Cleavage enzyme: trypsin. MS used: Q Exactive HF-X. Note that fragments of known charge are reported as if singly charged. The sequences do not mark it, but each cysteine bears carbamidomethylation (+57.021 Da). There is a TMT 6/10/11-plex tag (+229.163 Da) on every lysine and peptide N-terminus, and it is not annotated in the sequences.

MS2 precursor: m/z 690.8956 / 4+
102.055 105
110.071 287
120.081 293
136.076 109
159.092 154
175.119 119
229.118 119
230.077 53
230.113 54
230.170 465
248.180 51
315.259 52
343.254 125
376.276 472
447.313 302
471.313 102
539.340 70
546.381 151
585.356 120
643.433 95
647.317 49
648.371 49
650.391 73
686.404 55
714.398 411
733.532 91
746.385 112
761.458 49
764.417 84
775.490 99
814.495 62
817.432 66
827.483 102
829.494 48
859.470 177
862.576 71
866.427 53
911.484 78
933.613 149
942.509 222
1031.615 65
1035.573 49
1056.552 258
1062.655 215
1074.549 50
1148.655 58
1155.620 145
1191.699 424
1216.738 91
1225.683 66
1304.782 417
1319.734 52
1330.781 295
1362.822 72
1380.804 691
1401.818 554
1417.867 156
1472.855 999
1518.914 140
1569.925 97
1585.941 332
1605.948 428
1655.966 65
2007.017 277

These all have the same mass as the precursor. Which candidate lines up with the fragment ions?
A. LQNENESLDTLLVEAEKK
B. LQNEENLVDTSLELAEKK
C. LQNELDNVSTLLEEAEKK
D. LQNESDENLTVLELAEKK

The answer is C, LQNELDNVSTLLEEAEKK.

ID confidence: 0.99
Fragment annotation: 376.28 y1, 733.53 y2, 862.58 y3, 933.61 y4, 1062.66 y5, 1191.70 y6, 1304.78 y7, 1417.87 y8, 1518.91 y9, 1605.95 y10, 343.25 b1, 471.31 b2, 585.36 b3, 714.40 b4, 827.48 b5, 942.51 b6, 1056.55 b7, 1155.62 b8, 315.26 a1, 686.40 a4, 102.06 imm E, 230.17 tag ion